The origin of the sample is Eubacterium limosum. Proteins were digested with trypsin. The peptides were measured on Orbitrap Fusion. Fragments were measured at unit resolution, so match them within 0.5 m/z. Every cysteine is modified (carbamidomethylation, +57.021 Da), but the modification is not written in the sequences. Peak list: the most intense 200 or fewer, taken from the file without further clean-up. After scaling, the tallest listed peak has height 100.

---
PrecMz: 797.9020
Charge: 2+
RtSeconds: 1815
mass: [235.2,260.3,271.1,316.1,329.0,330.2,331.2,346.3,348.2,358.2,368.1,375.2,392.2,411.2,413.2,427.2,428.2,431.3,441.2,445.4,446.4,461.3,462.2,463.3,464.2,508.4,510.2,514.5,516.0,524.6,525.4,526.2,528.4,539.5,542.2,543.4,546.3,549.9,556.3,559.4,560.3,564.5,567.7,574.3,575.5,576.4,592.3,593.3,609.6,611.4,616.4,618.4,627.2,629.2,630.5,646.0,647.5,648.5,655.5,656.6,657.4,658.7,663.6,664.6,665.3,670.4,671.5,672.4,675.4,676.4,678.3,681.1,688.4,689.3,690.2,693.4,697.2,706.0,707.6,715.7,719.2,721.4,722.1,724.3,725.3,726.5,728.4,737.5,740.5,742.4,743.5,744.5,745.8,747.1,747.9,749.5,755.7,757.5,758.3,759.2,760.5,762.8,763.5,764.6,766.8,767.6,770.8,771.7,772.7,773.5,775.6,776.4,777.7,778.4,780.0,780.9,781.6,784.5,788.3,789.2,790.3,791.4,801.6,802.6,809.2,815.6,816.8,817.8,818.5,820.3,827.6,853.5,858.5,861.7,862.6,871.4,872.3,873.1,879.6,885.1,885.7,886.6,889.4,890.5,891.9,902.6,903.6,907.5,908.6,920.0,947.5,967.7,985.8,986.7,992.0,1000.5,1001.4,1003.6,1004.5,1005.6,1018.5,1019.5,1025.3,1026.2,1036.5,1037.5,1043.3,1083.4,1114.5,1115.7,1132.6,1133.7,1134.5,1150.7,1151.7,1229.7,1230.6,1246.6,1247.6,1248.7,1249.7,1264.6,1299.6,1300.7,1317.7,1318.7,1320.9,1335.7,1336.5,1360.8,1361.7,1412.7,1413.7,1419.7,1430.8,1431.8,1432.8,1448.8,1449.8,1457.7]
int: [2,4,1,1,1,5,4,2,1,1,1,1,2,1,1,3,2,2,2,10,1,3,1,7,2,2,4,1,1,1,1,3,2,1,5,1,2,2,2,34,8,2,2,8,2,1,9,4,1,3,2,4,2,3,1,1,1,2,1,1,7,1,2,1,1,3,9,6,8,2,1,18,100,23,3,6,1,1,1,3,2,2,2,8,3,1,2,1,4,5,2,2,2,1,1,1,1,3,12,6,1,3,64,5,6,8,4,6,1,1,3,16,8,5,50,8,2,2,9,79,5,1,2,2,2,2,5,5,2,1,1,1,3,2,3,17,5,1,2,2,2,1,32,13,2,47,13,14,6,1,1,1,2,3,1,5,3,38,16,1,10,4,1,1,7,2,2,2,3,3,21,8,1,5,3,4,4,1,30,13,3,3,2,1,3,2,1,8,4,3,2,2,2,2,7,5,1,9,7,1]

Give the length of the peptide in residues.
Number of residues: 14.

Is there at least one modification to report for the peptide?
Nope.

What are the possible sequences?
FSIDETTIENNALK - high, 99%

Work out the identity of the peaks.
260.3 [y2]; 330.2 [b3-H2O]; 445.4 [y4]; 446.4 [y4 isotope]; 463.3 [b4]; 464.2 [b4 isotope]; 559.4 [y5]; 560.3 [y5 isotope]; 574.3 [b5-H2O]; 575.5 [b5-H2O isotope]; 592.3 [b5]; 593.3 [b5 isotope]; 670.4 [y6-H2O]; 671.5 [y6-NH3]; 675.4 [b6-H2O]; 676.4 [b6-H2O isotope]; 681.1 [y12++]; 688.4 [y6]; 689.3 [y6 isotope]; 693.4 [b6]; 724.3 [y13++]; 776.4 [b7-H2O]; 784.5 [y7-NH3]; 789.2 [parent-H2O++]; 801.6 [y7]; 889.4 [b8-H2O]; 890.5 [b8-H2O isotope]; 902.6 [y8]; 903.6 [y8 isotope]; 907.5 [b8]; 908.6 [b8 isotope]; 1003.6 [y9]; 1004.5 [y9 isotope]; 1018.5 [b9-H2O]; 1019.5 [b9-H2O isotope]; 1036.5 [b9]; 1037.5 [b9 isotope]; 1132.6 [y10]; 1133.7 [y10 isotope]; 1150.7 [b10]; 1151.7 [b10 isotope]; 1229.7 [y11-H2O]; 1247.6 [y11]; 1248.7 [y11 isotope]; 1264.6 [b11]; 1317.7 [b12-H2O]; 1335.7 [b12]; 1336.5 [b12 isotope]; 1360.8 [y12]; 1361.7 [y12 isotope]; 1448.8 [b13]; 1449.8 [b13 isotope]